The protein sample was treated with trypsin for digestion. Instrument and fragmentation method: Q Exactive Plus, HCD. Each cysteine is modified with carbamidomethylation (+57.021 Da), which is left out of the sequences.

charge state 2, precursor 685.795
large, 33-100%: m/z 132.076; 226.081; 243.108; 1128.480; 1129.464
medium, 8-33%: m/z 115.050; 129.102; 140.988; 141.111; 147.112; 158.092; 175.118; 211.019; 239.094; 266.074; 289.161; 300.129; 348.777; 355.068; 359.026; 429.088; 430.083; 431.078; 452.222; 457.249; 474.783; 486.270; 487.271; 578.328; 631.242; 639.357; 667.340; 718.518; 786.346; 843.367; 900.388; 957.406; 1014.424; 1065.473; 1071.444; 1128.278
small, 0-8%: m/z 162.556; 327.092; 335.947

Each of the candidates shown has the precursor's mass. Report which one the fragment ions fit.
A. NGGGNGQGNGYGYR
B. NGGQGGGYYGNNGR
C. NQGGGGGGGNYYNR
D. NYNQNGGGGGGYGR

C, NQGGGGGGGNYYNR.

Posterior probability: 99%
What each peak is:
115.050: int. GG
158.092: y_1-NH3
175.118: y_1
226.081: b_2-NH3
243.108: b_2
289.161: y_2
300.129: b_3
452.222: y_3
786.346: y_6
843.367: y_7
900.388: y_8
957.406: y_9
1014.424: y_10
1071.444: y_11
1128.480: y_12